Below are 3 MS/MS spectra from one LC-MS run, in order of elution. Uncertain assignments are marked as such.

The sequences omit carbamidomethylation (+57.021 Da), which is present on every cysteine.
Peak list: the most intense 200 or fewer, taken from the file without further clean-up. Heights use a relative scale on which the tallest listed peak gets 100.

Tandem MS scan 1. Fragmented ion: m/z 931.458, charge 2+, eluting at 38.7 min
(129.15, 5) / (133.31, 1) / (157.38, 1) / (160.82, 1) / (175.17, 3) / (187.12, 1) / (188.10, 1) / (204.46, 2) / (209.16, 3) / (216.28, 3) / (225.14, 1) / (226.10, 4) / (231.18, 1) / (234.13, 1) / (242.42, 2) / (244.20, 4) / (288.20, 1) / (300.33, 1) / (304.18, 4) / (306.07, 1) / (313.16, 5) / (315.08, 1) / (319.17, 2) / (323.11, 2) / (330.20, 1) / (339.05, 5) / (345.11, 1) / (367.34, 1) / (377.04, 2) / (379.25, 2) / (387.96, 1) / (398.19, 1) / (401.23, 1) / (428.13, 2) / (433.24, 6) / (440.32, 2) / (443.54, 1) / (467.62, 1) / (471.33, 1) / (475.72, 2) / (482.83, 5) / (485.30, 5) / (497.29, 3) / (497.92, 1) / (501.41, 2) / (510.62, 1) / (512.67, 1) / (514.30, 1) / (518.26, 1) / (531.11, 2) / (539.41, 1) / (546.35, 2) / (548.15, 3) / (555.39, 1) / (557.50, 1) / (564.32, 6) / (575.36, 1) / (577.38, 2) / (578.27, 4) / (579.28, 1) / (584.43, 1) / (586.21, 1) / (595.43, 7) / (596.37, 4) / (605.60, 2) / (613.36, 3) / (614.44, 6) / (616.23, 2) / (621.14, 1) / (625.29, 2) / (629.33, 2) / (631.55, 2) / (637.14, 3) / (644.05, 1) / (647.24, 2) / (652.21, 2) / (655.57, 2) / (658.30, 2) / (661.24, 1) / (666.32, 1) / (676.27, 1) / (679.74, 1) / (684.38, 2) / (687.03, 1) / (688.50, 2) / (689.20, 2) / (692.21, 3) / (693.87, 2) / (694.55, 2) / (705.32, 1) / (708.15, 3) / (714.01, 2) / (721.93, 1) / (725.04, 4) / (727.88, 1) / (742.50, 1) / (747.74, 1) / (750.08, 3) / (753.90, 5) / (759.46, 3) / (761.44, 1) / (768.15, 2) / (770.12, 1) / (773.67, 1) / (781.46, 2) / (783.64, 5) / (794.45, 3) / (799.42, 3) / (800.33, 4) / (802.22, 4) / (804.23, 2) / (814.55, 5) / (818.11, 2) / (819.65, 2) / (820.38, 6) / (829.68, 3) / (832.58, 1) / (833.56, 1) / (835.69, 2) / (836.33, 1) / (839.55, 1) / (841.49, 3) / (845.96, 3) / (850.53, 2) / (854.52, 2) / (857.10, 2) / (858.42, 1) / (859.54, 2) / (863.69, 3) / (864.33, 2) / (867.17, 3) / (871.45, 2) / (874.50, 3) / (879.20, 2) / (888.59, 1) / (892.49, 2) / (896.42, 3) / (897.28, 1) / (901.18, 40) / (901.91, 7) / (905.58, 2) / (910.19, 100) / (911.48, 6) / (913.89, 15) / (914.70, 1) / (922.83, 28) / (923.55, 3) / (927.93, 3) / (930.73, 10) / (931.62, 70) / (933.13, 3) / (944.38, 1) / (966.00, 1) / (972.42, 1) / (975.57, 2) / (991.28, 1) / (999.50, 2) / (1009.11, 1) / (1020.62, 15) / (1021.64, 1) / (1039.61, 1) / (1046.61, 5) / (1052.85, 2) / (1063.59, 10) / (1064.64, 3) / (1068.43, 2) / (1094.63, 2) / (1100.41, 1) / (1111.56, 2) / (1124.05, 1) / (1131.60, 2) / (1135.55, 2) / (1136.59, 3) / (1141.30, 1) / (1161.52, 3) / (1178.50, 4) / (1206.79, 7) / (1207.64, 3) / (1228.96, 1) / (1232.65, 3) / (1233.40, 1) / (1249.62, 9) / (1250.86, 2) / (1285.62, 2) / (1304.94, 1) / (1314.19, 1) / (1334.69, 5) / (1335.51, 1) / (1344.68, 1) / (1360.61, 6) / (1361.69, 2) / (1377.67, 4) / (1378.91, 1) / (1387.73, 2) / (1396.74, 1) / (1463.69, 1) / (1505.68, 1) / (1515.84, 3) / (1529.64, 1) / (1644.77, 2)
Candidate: ELNKQADSIK(carb)QMEER
Estimated probability: 35%
Explained peaks: 175.17 y1 +R, 304.18 y2 +E, 433.24 y3 +E, 564.32 y4 +M, 1063.59 y8, 1178.50 y9 +D, 1249.62 y10 +A, 1377.67 y11 +Q, 485.30 b4, 613.36 b5 +Q, 799.42 b7 +AD, 1046.61 y8-NH3, 1161.52 y9-NH3, 1232.65 y10-NH3, 1360.61 y11-NH3, 595.43 b5-H2O, 781.46 b7-H2O, 922.83 prec-H2O 2+, 1064.64 y8 isotope, 1361.69 y11-NH3 isotope

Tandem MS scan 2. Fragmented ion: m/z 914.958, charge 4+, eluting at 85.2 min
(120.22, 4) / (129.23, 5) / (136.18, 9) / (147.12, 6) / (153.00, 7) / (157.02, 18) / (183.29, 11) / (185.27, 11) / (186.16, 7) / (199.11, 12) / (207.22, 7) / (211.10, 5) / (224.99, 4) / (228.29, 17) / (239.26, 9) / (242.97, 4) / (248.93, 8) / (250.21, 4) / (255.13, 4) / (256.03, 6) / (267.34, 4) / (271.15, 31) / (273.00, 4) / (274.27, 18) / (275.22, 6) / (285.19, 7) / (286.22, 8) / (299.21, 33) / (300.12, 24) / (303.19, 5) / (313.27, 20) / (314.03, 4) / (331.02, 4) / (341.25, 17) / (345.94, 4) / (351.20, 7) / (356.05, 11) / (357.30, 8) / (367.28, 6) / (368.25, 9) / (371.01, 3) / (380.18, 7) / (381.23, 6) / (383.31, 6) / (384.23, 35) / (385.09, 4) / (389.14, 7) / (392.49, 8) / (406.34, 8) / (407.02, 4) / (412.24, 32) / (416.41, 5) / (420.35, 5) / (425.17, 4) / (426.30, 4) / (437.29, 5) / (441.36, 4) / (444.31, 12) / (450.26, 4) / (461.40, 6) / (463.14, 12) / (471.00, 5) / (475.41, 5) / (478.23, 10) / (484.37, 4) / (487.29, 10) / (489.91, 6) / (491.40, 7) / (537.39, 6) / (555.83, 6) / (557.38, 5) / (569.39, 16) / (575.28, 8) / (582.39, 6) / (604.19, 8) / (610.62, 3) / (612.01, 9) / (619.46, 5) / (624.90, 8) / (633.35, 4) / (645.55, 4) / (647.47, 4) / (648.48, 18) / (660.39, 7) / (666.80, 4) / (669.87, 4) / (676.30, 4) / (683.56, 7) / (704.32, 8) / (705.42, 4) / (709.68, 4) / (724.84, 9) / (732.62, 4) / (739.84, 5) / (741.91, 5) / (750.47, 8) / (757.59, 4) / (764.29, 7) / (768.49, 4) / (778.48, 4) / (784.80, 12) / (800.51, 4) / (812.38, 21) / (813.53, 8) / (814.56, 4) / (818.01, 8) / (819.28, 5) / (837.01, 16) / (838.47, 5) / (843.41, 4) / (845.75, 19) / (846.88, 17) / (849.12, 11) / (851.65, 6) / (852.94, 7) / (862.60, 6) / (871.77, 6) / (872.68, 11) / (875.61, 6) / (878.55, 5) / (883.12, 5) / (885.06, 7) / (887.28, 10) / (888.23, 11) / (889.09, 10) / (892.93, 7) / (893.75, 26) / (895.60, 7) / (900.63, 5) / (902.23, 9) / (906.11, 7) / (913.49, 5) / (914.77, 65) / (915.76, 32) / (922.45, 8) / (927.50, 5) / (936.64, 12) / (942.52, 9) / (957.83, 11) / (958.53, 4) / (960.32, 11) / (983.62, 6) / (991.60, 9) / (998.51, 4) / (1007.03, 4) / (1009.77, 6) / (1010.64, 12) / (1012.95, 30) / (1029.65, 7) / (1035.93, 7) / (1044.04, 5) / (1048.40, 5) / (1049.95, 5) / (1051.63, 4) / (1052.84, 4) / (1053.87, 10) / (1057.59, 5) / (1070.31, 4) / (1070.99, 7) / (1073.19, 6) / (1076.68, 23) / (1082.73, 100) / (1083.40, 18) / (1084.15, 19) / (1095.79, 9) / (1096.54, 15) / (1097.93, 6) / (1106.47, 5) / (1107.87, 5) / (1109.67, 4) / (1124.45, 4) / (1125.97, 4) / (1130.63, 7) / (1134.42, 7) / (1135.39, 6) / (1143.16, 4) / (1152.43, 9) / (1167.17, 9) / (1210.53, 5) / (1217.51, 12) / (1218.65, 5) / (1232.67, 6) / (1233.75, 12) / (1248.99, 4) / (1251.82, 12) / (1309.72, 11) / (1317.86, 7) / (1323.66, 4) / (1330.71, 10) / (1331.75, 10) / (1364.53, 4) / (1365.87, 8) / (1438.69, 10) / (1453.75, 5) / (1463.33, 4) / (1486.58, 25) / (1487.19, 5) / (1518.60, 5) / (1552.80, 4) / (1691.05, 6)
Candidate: IAAGVPISAIESQSHSISMSPDFLSGGEHYALEVR picked at isotope +1
Estimated probability: 90%
Elemental formula: C160H251N43O53S
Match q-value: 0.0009
From protein: LexA repressor (lexA, A0AAX3WH31)
Location: 124-158
Taxon: Methylorubrum extorquens
Stretches of unproven order: I1-A2, A3-G4, P6-A9, E11-S12, Q13-S20, P21-F23, G26-E28, Y30-E33, V34-R35
Explained peaks: 274.27 y2 +VR, 750.47 y6, 444.31 y7 2+ +H, 1130.63 y10 +GGE, 1217.51 y11 +S, 1330.71 y12 +L, 845.75 y15 2+ +PDF, 1438.69 y26 2+, 185.27 b2 +IA, 313.27 b4 +AG, 412.24 b5 +V, 893.75 b10, 1109.67 b12 +ES, 569.39 y5-H2O, 228.29 a3, 384.23 a5, 120.22 imm F, 136.18 imm Y, 1218.65 y11 isotope

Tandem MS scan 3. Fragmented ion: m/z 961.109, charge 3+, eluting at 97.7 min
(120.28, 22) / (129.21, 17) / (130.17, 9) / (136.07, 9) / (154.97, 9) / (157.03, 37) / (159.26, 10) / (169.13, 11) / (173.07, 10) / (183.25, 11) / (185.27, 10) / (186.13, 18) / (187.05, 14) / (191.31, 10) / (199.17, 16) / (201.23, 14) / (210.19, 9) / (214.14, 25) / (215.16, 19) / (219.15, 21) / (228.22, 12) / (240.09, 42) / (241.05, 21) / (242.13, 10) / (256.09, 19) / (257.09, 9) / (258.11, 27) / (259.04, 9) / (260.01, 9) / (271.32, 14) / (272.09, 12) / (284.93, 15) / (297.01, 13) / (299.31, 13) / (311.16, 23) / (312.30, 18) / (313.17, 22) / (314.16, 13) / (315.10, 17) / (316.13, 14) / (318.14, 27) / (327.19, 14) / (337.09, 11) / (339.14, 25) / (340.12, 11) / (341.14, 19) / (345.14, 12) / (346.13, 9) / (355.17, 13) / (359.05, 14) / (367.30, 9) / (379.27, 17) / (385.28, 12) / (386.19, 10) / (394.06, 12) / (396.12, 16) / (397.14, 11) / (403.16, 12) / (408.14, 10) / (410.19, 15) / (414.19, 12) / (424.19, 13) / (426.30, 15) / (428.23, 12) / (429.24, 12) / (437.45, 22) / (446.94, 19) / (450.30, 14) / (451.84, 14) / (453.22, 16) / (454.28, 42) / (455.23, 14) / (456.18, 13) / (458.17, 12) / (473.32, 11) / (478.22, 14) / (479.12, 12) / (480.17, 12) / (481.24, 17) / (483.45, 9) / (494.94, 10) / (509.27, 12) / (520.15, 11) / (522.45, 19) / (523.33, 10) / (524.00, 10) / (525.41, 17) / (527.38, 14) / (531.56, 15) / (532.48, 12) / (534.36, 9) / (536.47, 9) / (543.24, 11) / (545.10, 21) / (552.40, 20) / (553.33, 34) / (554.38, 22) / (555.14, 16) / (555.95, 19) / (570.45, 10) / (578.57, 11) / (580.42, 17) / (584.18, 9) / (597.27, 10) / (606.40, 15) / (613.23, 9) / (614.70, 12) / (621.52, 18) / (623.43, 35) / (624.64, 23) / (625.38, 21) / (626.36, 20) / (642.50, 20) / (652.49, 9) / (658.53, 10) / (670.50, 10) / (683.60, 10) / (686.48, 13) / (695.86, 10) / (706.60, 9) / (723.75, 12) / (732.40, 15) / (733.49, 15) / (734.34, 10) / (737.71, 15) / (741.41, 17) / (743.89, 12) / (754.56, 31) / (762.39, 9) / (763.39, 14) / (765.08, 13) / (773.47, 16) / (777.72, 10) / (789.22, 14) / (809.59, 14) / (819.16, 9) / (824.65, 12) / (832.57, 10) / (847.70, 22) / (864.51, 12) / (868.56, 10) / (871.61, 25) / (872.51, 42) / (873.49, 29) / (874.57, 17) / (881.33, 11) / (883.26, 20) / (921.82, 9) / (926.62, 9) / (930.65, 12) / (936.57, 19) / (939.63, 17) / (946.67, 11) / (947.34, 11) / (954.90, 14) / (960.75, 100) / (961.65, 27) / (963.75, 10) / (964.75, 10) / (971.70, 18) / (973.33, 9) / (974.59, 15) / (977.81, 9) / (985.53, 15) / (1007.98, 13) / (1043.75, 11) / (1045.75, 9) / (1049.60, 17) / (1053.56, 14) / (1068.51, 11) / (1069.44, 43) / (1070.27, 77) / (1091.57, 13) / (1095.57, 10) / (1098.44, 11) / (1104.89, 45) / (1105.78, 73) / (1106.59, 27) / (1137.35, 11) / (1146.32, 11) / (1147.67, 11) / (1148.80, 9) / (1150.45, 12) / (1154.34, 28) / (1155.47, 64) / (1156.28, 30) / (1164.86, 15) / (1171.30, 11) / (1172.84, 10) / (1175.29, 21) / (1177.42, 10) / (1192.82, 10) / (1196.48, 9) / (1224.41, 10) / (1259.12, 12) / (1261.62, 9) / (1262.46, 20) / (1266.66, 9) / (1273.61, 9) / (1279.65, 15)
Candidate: FAVCFPNGCFAEAGGVSNELMTGFK(carb)K
Estimated probability: 25%
Runners-up: FAVCFPNGCFAEAGGVSNELMTGFKK(carb) (confidence 10%)
Same sequence; the site is what is uncertain.
Explained peaks for the leading candidate: 522.45 y4, 623.43 y5 +T, 754.56 y6 +M, 741.41 y14 2+, 219.15 b2 +FA, 478.22 b4 +VC, 625.38 b5 +F, 1053.56 b9, 765.08 b14 2+, 318.14 y2 or b3

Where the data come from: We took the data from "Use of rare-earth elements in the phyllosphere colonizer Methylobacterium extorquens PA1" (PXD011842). The analysed material came from Methylorubrum extorquens PA1. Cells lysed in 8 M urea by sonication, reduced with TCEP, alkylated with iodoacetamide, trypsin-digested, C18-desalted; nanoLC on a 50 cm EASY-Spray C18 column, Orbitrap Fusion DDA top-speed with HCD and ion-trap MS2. Experimental condition: strain: PA1; material: bacterial cells. Digestion was done with trypsin. These are HCD spectra acquired on Orbitrap Fusion. Fragment tolerance: 0.5 m/z.